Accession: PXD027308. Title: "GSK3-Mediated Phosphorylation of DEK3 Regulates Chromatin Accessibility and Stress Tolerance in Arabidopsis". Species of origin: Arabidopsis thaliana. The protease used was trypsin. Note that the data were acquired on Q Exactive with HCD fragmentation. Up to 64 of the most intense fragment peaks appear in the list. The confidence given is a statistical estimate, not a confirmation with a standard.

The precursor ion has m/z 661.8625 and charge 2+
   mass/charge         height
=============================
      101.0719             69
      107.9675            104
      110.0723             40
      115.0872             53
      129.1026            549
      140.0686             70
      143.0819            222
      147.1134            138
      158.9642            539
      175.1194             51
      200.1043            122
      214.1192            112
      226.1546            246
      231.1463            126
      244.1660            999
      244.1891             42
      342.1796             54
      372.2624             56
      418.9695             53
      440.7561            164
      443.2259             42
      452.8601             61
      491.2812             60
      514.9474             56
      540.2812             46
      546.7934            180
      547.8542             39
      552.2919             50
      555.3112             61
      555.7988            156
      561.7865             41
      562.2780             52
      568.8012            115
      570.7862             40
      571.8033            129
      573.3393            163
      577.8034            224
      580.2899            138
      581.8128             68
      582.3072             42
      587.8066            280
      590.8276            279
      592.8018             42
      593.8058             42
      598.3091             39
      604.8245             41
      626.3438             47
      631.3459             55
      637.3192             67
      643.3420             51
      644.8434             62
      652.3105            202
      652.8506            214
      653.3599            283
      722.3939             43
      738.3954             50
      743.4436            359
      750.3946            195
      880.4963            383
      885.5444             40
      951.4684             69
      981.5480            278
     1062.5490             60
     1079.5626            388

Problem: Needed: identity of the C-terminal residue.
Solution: Lysine (K)

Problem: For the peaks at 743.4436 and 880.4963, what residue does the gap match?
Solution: The spacing of 137.0527 matches histidine (H), whose residue mass is 137.0589.

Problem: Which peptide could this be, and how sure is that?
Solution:
- AAAQTHGISNKPK: 99%

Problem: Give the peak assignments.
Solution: y1 = 147.1134; y2 = 244.1660; y3 = 372.2624; y5 = 573.3393; y7 = 743.4436; y8 = 880.4963; y8++ = 440.7561; y9 = 981.5480; y9++ = 491.2812; y10++ = 555.3112; y11++ = 590.8276; y12++ = 626.3438; b2 = 143.0819; b3 = 214.1192; b4 = 342.1796; b5 = 443.2259; b6 = 580.2899; b8 = 750.3946; b10 = 951.4684; b11 = 1079.5626; b11++ = 540.2812; y1-H2O = 129.1026; y2-H2O = 226.1546; y10-NH3++ = 546.7934; y11-NH3++ = 582.3072; b6-H2O = 562.2780; b11-NH3 = 1062.5490; a2 = 115.0872; a6 = 552.2919; a8 = 722.3939; prec-H2O++ = 652.8506; prec-NH3++ = 653.3599; internal-AQ = 200.1043; imm(Q) = 101.0719; imm(H) = 110.0723

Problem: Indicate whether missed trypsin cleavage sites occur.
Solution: No missed sites.